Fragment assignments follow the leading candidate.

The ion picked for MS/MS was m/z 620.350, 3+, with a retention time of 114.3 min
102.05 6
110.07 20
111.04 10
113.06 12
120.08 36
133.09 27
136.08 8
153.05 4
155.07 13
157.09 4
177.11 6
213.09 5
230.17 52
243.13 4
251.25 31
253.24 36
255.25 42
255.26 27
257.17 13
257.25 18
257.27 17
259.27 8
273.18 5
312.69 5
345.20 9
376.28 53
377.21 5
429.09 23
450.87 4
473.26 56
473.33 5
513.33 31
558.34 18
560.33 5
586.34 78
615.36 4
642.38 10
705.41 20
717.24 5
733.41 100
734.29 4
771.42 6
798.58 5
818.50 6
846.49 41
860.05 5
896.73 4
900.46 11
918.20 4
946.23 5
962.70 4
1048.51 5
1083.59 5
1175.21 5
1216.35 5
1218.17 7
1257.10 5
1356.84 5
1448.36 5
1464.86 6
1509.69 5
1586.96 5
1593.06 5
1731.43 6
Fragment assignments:
- y(1), 376.28
- y(2), 513.33
- y(2)^2+, 257.17
- y(3), 642.38
- y(4), 771.42
- y(5), 900.46
- b(1), 345.20
- b(2), 473.26
- b(3), 586.34
- b(4), 733.41
- b(5), 846.49
- y(3)-H2O^2+, 312.69
- y(4)-H2O^2+, 377.21
- a(3), 558.34
- a(4), 705.41
- a(5), 818.50
- IE internal, 243.13
- immonium E, 102.05
- immonium H, 110.07
- immonium F, 120.08
- tag ion, 230.17
Leading candidate: (tmt)-DQLFIIEEEHK(tmt)
Match probability: 99%
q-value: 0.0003 | Species: Cyprinodon variegatus

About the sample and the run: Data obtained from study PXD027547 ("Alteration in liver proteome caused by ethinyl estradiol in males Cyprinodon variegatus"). Organism of origin: Cyprinodon variegatus. The sample: run type: fraction series; material: liver; sex: male; TMT mix: 5 ethinyl estradiol 100 ng/L pools and 5 solvent control (DMSO) pools; time: 7 days exposure. Cleaved with trypsin. What were the spectra measured on? LTQ Orbitrap Elite.